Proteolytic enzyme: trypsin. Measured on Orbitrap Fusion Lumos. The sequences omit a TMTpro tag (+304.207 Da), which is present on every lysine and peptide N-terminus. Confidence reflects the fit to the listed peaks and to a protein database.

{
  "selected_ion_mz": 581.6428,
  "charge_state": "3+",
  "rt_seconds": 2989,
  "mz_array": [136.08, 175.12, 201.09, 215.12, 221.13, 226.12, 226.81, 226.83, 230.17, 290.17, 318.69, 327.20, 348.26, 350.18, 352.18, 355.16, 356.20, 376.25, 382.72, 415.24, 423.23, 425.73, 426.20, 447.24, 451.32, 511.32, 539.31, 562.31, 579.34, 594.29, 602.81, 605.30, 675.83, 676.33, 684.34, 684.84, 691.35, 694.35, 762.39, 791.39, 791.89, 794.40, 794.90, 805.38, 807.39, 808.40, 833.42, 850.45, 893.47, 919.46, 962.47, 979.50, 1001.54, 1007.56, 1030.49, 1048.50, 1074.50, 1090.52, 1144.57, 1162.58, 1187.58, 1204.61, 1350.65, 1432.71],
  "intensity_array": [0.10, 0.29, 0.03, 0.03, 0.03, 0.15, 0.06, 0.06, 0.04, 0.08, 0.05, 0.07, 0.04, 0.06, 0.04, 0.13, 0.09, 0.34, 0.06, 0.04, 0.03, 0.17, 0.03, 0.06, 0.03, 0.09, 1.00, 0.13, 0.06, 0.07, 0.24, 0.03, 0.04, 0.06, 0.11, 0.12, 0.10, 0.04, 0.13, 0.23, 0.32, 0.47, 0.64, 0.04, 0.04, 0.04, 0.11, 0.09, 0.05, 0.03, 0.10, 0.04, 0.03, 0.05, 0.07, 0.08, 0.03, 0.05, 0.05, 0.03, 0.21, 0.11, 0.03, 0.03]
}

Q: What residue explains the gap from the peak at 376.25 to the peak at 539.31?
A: Gap of 163.06 observed, consistent with residue mass 163.06 for tyrosine (Y).

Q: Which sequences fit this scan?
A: AYPQEAAEFTRR (prob. 0.99)

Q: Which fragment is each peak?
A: 136.08 is immonium Y, 175.12 is y(1), 201.09 is int(EA), 226.12 is int(PQ), 290.17 is y(4)^2, 348.26 is a(1), 355.16 is int(PQE), 376.25 is b(1), 415.24 is y(3)-17, 425.73 is y(7)^2, 426.20 is int(PQEA), 511.32 is a(2), 539.31 is b(2), 562.31 is y(4)-17, 579.34 is y(4), 594.29 is y(10)-17^2, 602.81 is y(10)^2, 675.83 is y(11)-17^2, 676.33 is y(11)-17^2 M+1, 684.34 is y(11)^2, 684.84 is y(11)^2 M+1, 691.35 is y(5)-17, 762.39 is y(6)-17, 833.42 is y(7)-17, 850.45 is y(7), 893.47 is b(5), 962.47 is y(8)-17, 979.50 is y(8), 1090.52 is y(9)-17, 1187.58 is y(10)-17, 1204.61 is y(10), 1350.65 is y(11)-17

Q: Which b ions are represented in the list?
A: b1, b2 and b5.

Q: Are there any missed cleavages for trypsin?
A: Cleavage did not occur after R11; the total is 1.